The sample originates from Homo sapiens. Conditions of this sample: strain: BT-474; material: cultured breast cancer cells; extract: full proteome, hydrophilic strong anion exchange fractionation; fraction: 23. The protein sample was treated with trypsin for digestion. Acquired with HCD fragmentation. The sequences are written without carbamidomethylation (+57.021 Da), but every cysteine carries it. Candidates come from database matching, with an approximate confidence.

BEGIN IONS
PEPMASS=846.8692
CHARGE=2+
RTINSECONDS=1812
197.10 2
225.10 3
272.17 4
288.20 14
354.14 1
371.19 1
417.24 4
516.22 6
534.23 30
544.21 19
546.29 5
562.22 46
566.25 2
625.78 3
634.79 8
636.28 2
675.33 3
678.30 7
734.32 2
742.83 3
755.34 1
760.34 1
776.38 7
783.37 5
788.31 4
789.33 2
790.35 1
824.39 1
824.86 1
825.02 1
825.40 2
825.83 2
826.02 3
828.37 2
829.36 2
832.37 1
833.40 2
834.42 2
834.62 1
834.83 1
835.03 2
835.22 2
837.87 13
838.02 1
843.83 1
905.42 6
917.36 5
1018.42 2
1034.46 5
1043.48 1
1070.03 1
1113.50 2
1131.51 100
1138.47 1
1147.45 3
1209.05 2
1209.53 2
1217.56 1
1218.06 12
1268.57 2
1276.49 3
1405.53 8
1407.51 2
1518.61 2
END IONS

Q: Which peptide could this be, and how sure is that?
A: [Gln->pyro-Glu]-QPESHPEETEEELR [high, 99%]

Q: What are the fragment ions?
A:
288.20 y2
417.24 y3
546.29 y4
675.33 y5
776.38 y6
905.42 y7
1034.46 y8
1131.51 y9
566.25 y9 2+
1268.57 y10
634.79 y10 2+
678.30 y11 2+
742.83 y12 2+
562.22 b5
788.31 b7
917.36 b8
1018.42 b9
1147.45 b10
1276.49 b11
1405.53 b12
1518.61 b13
1113.50 y9-H2O
625.78 y10-H2O 2+
734.32 y12-NH3 2+
544.21 b5-H2O
534.23 a5
837.87 prec-H2O 2+
197.10 internal SH-CO
225.10 internal SH
354.14 internal ESH

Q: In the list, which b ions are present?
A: b5, b7, b8, b9, b10, b11, b12 and b13.

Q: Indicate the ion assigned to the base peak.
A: For m/z 1131.51, the assignment is y9: the last 9 residues (PEETEEELR), charge 1+.

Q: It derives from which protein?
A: Histone deacetylase 4 (HDAC4, P56524), residues 517 to 530.